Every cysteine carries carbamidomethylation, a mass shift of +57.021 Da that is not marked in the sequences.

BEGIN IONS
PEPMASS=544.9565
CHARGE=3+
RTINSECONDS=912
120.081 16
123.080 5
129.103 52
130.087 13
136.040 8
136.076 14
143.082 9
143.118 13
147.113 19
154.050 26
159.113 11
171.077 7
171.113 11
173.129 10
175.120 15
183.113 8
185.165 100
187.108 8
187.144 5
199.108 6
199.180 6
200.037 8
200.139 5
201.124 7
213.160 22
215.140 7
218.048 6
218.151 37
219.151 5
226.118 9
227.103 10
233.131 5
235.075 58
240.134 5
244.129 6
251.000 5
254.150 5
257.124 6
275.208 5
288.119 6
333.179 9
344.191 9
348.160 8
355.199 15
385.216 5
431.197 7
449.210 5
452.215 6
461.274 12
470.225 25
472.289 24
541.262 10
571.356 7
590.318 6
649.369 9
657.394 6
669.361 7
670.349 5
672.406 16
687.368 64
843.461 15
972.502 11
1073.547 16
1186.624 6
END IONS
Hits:
  LVSM(+15.99)ITEGVPEKDAK, 99%
Modified residues: oxidation on M4
Chemical formula: C70H121N17O25S
Theoretical neutral mass: 1631.8440 Da
Precursor mass error: +2.2 ppm
Cleavages seen: 11 of 14
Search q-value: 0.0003
Source protein: ATP citrate lyase, alpha subunit (aclA, A0A0K2G940)
Position in protein: 106-120
Organism: Nitrospira moscoviensis
Precursor neutral mass: 1631.848 Da
Order not shown by the fragments: L1-V2, S3-M4, G8-V9
Labelled peaks: 147.113 y1+, 218.151 y2+, 333.179 y3+, 461.274 y4+, 590.318 y5+, 687.368 y6+, 344.191 y6++, 843.461 y8+, 972.502 y9+, 1073.547 y10+, 1186.624 y11+, 213.160 b2+, 129.103 y1-H2O+, 130.087 y1-NH3+, 200.139 y2-H2O+, 201.124 y2-NH3+, 669.361 y6-H2O+, 670.349 y6-NH3+, 185.165 a2+, 159.113 int VS-CO, 187.108 int VS, 187.144 int IT-CO, 199.108 int PE-CO, 215.140 int IT, 227.103 int PE, 235.075 int SM(+15.99), 244.129 int KD, 254.150 int GVP, 288.119 int TEG, 348.160 int SM(+15.99)I, 355.199 int PEK, 449.210 int SM(+15.99)IT, 470.225 int PEKD, 541.262 int PEKDA

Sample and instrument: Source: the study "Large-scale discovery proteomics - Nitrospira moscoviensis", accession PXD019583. The analysed material came from Nitrospira moscoviensis. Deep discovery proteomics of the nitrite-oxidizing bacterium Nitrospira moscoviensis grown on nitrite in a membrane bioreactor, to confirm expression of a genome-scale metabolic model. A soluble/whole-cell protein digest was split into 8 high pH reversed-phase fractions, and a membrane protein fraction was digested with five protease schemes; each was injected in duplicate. Recorded for this sample: strain: M-1; genome: NZ_CP011801.1; material: cells; medium: NOB mineral salts medium with nitrite; setting: membrane bioreactor, steady state; extract: membrane protein fraction (DDM solubilised). The proteins underwent trypsin digestion. The data come from Q Exactive.